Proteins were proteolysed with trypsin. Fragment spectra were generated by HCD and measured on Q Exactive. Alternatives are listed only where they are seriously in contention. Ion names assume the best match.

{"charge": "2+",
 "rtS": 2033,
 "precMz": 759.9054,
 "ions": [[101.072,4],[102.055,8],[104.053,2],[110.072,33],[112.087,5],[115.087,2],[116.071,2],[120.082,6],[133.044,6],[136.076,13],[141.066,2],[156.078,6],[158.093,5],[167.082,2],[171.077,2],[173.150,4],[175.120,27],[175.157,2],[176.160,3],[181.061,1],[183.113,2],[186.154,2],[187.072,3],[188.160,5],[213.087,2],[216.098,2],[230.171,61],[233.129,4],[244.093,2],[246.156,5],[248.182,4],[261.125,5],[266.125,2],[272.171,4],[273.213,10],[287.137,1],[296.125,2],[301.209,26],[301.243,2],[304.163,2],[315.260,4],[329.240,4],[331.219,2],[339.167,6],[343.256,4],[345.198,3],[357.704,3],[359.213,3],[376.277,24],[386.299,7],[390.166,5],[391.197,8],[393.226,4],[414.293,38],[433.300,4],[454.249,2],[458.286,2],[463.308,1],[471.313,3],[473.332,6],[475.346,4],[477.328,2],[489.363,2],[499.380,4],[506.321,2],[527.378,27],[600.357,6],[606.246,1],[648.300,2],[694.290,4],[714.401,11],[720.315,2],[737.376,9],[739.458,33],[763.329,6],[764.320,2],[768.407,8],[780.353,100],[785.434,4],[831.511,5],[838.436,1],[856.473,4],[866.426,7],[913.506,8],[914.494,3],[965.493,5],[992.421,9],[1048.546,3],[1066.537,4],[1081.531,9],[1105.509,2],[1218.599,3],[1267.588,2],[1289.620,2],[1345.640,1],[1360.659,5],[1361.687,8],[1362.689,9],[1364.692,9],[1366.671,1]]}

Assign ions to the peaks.
102.055 -> E immonium, 112.087 -> R-NH3 immonium, 136.076 -> Y immonium, 158.093 -> y1-NH3, 175.120 -> y1, 213.087 -> int(PD), 230.171 -> intact tag, 233.129 -> int(PY-CO), 261.125 -> int(PY), 273.213 -> a1, 287.137 -> y2-NH3, 301.209 -> b1, 304.163 -> y2, 386.299 -> a2, 390.166 -> int(PYE), 391.197 -> y3, 414.293 -> b2, 499.380 -> a3, 527.378 -> b3, 606.246 -> int(PYESE), 739.458 -> b5, 763.329 -> y6-NH3, 780.353 -> y6, 1218.599 -> y10

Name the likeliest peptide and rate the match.
(+229.16)-ALLPDPYESER
ID confidence: very high
Close rivals: n/a

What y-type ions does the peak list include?
y1, y2, y3, y6 and y10.

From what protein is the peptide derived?
Histone-lysine N-methyltransferase SETD7 (SETD7, Q8WTS6), residues 205 to 215.

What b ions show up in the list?
b1, b2, b3 and b5.

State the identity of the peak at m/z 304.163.
The identity of the m/z 304.163 peak is y2: the last 2 residues (ER), charge 1+.